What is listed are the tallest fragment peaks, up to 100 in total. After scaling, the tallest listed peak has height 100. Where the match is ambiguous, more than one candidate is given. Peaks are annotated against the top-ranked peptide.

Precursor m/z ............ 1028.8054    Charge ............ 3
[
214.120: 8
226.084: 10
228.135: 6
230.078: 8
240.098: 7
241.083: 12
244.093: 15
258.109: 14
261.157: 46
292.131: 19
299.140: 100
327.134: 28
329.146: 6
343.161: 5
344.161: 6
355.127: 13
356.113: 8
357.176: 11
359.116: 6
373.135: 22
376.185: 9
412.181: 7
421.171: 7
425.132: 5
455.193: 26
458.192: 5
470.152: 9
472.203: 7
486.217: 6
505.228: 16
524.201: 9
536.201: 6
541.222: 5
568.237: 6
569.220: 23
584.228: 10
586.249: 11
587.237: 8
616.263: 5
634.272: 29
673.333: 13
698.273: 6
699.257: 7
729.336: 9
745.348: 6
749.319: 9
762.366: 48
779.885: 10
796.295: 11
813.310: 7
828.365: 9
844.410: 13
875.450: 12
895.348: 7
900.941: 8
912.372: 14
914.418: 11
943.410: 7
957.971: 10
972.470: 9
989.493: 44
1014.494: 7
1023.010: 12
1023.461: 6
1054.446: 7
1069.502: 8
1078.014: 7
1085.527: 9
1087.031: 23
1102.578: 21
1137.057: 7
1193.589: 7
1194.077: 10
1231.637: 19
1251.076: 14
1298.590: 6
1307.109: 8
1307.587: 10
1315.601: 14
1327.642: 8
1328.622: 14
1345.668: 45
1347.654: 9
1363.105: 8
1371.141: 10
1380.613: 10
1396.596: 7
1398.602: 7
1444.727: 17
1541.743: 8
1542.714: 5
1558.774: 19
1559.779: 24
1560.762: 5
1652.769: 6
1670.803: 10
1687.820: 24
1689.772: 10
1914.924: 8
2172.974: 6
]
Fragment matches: 214.120 (int(NV)); 226.084 (int(EN-H2O)); 228.135 (int(NI)); 230.078 (int(DN)); 240.098 (int(QE-H2O)); 244.093 (int(EN)); 258.109 (int(QE)); 261.157 (y(2)); 292.131 (int(YQ)); 299.140 (a(2)); 327.134 (b(2)); 329.146 (int(DNV)); 343.161 (int(NVE)); 355.127 (int(QED-H2O)); 357.176 (int(ENI)); 373.135 (int(QED)); 376.185 (y(3)); 421.171 (int(YQE)); 455.193 (b(3)); 458.192 (int(EDNV)); 472.203 (int(NVEE)); 486.217 (int(EENI)); 505.228 (y(4)); 536.201 (int(YQED)); 584.228 (b(4)); 616.263 (y(5)-H2O); 634.272 (y(5)); 673.333 (y(11)^2+); 699.257 (b(5)); 745.348 (y(6)-NH3); 762.366 (y(6)); 779.885 (y(13)^2+); 813.310 (b(6)); 844.410 (y(14)^2+); 875.450 (y(7)); 895.348 (b(7)-NH3); 900.941 (y(15)^2+); 912.372 (b(7)); 957.971 (y(16)^2+); 972.470 (y(8)-NH3); 989.493 (y(8)); 1078.014 (y(18)-H2O^2+); 1085.527 (y(9)-NH3); 1087.031 (y(18)^2+); 1102.578 (y(9)); 1193.589 (y(20)^2+); 1231.637 (y(10)); 1251.076 (y(21)^2+); 1307.109 (y(22)-NH3^2+); 1315.601 (y(22)^2+); 1327.642 (y(11)-H2O); 1328.622 (y(11)-NH3); 1345.668 (y(11)); 1371.141 (y(23)-NH3^2+); 1444.727 (y(12)); 1541.743 (y(13)-NH3); 1558.774 (y(13)); 1559.779 (y(13) iso1); 1670.803 (y(14)-NH3); 1687.820 (y(14)); 1914.924 (y(16))
First choice: YYQEDNVEENIENVNEINIKEEDNK
Confidence: very strong, 99%
Alternatives: none found
Molecular formula: C130H198N34O53
Calculated mass: 3083.3843 Da
Mass error: +3.2 ppm
Matched intensity: 75%
Backbone bonds with an ion: 21 of 24
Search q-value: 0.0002
Precursor neutral mass: 3083.394 Da

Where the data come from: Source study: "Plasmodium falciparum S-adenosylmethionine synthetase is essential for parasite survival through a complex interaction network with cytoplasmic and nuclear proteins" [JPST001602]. The study characterises S-adenosylmethionine synthetase (PfSAMS) of Plasmodium falciparum with a conditional knockdown and proximity-dependent biotin identification (BioID). Parasite lines expressing PfSAMS fused to GFP-BirA were biotin-labelled, and biotinylated proteins from schizonts or gametocytes were enriched on streptavidin and compared with controls to define the PfSAMS interaction network. Recorded for this sample: organism: Plasmodium falciparum; strain: NF54; extract: streptavidin pull-down of biotinylated proteins; method: nanoLC-MS/MS Orbitrap Exploris 480 DDA positive mode. Enzyme: trypsin. Fragmented by HCD.